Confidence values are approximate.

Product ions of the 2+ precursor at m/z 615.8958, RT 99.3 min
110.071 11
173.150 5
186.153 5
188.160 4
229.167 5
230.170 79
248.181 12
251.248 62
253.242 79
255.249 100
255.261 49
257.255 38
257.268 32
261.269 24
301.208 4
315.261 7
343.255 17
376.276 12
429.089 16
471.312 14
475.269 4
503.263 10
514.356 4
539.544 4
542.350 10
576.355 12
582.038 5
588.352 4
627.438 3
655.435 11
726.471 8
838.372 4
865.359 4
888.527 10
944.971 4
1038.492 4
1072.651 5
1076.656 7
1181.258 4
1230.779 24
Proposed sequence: (+229.16)-LQALAEK(+229.16) (weak, 45%); or (+229.16)-LQAIAEK(+229.16) (weak, 45%)
Measured neutral mass: 1229.777 Da
Assignments (first sequence): {"376.28": "y1", "576.36": "y3", "888.53": "y6", "343.26": "b1", "471.31": "b2", "542.35": "b3", "655.44": "b4", "726.47": "b5", "315.26": "a1", "514.36": "a3", "627.44": "a4", "1230.78": "prec", "230.17": "whole tag"}

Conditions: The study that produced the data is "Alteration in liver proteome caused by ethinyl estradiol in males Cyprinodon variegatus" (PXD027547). The sample material stems from Cyprinodon variegatus. Experimental condition: run type: fraction series; material: liver; sex: male; TMT mix: 5 ethinyl estradiol 100 ng/L pools and 5 solvent control (DMSO) pools; time: 7 days exposure. Digested with trypsin. The instrument was LTQ Orbitrap Elite.